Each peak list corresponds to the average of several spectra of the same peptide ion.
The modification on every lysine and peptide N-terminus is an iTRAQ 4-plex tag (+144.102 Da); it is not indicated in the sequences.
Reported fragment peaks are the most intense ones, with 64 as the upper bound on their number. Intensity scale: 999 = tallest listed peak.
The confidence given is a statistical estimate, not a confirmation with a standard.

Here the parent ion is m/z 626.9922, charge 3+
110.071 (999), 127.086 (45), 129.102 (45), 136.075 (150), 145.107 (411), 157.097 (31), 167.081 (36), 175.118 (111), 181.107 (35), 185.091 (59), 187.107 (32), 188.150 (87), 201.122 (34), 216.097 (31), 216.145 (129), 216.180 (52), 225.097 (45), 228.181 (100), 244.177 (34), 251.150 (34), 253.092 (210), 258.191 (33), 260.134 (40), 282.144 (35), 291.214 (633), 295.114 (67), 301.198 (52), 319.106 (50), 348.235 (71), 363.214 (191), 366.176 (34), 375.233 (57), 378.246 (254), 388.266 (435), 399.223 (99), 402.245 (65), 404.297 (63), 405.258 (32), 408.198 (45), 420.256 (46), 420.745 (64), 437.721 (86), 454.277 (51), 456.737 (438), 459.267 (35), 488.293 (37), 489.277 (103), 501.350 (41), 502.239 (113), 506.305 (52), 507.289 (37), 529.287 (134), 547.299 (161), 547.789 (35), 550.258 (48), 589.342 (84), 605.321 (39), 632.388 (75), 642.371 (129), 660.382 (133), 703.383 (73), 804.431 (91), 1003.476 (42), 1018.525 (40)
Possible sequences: {"AFPSLHDVTNM[+15.9949]QSK": "near certain, 99%"}
Formula: C76[13C]6H131N21[15N]2O25S
Calculated mass: 1877.9549 Da
Explained intensity: 69%
Bonds covered: 9 of 13
Order not shown by the fragments: P3-S4, V8-M11
What each peak is: 110.071 = H immonium | 145.107 = whole tag | 157.097 = PS-CO internal | 167.081 = PS-H2O internal | 185.091 = PS internal | 188.150 = a1 | 201.122 = SL internal | 216.097 = TN internal | 216.145 = b1 | 225.097 = HD-CO internal | 251.150 = LH internal | 253.092 = HD internal | 291.214 = y1 | 363.214 = b2 | 366.176 = LHD internal | 378.246 = y2 | 399.223 = b6^2 | 456.737 = b7^2 | 488.293 = y3-H2O | 489.277 = y3-NH3 | 506.305 = y3 | 529.287 = b4-H2O | 547.299 = b4 | 547.789 = b9-H2O^2 | 550.258 = PSLHD internal | 589.342 = y4-CH4SO | 632.388 = a5 | 642.371 = b5-H2O | 660.382 = b5 | 703.383 = y5-CH4SO | 804.431 = y6-CH4SO | 1018.525 = y8-CH4SO

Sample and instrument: The sample was taken from Plasmodium falciparum. Peptide fragmentation: HCD.